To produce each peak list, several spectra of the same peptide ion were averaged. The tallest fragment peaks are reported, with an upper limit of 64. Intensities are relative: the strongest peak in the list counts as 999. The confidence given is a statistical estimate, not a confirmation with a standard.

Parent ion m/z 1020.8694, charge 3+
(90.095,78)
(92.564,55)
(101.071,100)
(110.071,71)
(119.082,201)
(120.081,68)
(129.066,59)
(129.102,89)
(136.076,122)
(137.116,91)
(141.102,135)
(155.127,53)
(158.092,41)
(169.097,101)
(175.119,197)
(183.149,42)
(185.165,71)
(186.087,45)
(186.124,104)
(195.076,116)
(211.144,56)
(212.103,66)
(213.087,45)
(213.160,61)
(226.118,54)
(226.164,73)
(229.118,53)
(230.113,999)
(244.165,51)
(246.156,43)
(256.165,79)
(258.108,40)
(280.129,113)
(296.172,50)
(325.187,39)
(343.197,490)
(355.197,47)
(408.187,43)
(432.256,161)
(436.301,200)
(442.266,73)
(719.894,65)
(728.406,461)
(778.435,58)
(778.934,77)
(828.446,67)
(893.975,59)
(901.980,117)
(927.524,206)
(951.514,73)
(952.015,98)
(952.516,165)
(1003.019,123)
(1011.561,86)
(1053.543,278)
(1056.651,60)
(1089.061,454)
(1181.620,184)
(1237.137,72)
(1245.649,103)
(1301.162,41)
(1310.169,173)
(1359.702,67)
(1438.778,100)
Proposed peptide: TQLVEQKATC(+57.02)VFAEPQFRPAVVESVAR 99%
Molecular formula: C135H218N38O41S; Calculated mass: 3059.5862 Da; Share of listed intensity explained: 61%; Bond coverage: 13 of 26; Organism: Escherichia coli
Annotated peaks:
101.071: immonium Q
120.081: immonium F
141.102: internal-PA-CO
158.092: y(1)-NH3
169.097: internal-PA
175.119: y(1)
185.165: internal-LV-CO
212.103: b(2)-H2O
213.087: b(2)-NH3
213.160: internal-LV
226.118: internal-PQ
229.118: internal-VE
230.113: b(2)
246.156: y(2)
258.108: internal-EQ
325.187: b(3)-H2O
343.197: b(3)
432.256: y(4)
442.266: b(4)
719.894: y(13)-NH3++
728.406: y(13)++
828.446: y(15)++
901.980: y(16)++
927.524: y(9)
951.514: y(17)++
952.015: y(17)++ M+1
952.516: y(17)++ M+2
1181.620: y(21)++
1237.137: y(22)-NH3++
1245.649: y(22)++
1301.162: y(23)-H2O++
1310.169: y(23)++
1359.702: y(24)++
1438.778: y(13)-NH3

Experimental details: The sample is from Escherichia coli. Peptide fragmentation: HCD.